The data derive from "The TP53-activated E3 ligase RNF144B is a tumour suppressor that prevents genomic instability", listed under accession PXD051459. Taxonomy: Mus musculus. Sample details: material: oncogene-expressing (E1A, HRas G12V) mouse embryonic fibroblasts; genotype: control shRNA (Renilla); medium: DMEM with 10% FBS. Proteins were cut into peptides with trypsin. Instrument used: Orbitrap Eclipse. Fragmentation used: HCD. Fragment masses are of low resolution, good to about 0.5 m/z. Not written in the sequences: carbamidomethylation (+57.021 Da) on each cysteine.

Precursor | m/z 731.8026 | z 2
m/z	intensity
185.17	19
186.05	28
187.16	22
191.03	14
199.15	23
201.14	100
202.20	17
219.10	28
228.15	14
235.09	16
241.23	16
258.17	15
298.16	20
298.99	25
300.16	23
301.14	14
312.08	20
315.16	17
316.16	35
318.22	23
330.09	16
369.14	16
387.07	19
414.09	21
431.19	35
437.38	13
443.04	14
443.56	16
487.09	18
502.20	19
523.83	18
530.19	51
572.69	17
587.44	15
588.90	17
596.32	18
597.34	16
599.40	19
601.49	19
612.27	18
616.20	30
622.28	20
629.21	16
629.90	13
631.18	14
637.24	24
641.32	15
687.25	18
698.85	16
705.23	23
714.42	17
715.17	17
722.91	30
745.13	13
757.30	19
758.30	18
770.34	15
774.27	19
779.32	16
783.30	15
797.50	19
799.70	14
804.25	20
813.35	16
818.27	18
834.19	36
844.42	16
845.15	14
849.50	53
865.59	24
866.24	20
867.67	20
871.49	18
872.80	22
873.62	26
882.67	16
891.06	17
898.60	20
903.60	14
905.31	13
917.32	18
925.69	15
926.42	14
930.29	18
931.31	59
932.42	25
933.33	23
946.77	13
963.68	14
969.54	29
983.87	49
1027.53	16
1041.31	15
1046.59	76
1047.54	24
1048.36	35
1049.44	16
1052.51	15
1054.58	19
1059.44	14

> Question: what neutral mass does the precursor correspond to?
The neutral mass is 1461.591 Da, from (m/z − 1.00728) × 2.

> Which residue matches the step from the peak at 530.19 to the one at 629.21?
A residue mass of 99.07, that of valine (V), matches the observed gap of 99.02.

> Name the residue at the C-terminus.
A, that is, alanine.

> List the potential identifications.
WEDVVEDGEGQEA
Confidence: 99%
Other candidates: n/a

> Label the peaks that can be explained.
* 219.10 = y2
* 705.23 = y7
* 834.19 = y8
* 933.33 = y9
* 316.16 = b2
* 431.19 = b3
* 530.19 = b4
* 629.21 = b5
* 930.29 = b8
* 1059.44 = b9
* 330.09 = y3-NH3
* 687.25 = y7-H2O
* 298.16 = b2-H2O
* 502.20 = a4
* 722.91 = precursor-H2O++

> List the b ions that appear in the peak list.
b2, b3, b4, b5, b8 and b9.

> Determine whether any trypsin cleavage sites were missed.
No, none.